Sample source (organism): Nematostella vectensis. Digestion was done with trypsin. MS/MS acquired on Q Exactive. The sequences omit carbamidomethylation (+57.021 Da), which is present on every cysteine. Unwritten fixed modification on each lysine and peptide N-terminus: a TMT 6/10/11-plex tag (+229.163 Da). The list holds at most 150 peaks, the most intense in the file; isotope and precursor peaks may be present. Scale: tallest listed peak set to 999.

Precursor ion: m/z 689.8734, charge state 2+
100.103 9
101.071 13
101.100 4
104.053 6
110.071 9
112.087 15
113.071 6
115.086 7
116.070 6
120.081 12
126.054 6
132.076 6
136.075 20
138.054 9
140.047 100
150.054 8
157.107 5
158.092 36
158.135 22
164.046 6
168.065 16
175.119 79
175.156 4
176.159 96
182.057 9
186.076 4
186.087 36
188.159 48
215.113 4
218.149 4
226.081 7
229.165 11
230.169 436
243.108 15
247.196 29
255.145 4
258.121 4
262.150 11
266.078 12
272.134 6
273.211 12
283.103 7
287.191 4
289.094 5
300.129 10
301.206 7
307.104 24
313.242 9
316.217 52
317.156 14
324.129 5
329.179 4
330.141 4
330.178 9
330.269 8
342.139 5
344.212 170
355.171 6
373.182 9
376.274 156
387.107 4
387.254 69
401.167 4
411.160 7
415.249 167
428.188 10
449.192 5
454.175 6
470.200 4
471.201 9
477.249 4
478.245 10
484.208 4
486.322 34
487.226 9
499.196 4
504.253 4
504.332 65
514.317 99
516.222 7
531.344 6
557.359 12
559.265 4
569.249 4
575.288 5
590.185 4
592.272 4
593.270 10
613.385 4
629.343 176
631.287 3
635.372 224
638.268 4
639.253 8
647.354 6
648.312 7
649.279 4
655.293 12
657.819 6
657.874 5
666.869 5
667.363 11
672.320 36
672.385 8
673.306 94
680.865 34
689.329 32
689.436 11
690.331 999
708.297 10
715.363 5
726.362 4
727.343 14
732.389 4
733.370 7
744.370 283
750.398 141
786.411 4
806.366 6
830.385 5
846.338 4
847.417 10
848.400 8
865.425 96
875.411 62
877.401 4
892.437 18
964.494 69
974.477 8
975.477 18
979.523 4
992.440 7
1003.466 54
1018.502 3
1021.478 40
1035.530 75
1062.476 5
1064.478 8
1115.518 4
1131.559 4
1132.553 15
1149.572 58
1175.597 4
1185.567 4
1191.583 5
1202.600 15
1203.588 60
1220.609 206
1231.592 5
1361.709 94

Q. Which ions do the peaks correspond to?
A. intact tag 230.169, b5 744.370, y3 635.372, b4 629.343, b1 344.212, b2 415.249, y1 376.274, y4 750.398, b3 514.317, y5 865.425, y7 1035.530, y6 964.494, a2 387.254, y2 504.332, b6 875.411, b7 1003.466, a1 316.217, a3 486.322, precursor-H2O^2 680.865, a7 975.477, b5-NH3 727.343, imm(Q) 101.071, y5-H2O 847.417, y5-NH3 848.400, y4-NH3 733.370, imm(M) 104.053, b5-H2O 726.362, y4-H2O 732.389, int(AVDD) 401.167, y7-NH3 1018.502

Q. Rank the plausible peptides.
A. NAVDDMQK
Posterior probability: 99%

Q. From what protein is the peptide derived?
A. Uncharacterized protein (NEMVEDRAFT_v1g25418, A7S900), residues 127 to 134.

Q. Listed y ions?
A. y1, y2, y3, y4, y5, y6 and y7.

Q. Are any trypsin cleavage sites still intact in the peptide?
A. No, none.